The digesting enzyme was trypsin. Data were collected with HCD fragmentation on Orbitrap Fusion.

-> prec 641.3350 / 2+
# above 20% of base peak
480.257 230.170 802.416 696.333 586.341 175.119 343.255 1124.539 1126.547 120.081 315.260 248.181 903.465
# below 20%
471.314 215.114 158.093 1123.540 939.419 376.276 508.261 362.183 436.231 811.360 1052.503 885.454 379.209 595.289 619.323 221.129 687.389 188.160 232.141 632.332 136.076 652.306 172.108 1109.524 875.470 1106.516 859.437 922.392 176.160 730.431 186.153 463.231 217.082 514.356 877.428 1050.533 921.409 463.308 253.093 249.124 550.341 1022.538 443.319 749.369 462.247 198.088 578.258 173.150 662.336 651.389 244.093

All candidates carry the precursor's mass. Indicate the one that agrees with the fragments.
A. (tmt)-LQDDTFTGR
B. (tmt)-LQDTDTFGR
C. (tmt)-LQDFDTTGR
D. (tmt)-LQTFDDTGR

Choice B, (tmt)-LQDTDTFGR.

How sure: 99%
Peak assignments: [(175.119, "y1 +R"), (232.141, "y2 +G"), (379.209, "y3 +F"), (480.257, "y4 +T"), (595.289, "y5 +D"), (696.333, "y6 +T"), (811.360, "y7 +D"), (939.419, "y8 +Q"), (343.255, "b1 +(tmt)-L"), (471.314, "b2 +Q"), (586.341, "b3 +D"), (687.389, "b4 +T"), (802.416, "b5 +D"), (903.465, "b6 +T"), (1050.533, "b7 +F"), (158.093, "y1-17"), (215.114, "y2-17"), (362.183, "y3-17"), (462.247, "y4-18"), (463.231, "y4-17"), (578.258, "y5-17"), (921.409, "y8-18"), (922.392, "y8-17"), (885.454, "b6-18"), (315.260, "a1"), (443.319, "a2"), (875.470, "a6"), (1022.538, "a7"), (632.332, "parent-18^2+"), (217.082, "int(DT)"), (221.129, "int(TF-28)"), (244.093, "int(QD)"), (249.124, "int(TF)"), (120.081, "Imm-F"), (230.170, "tag ion")]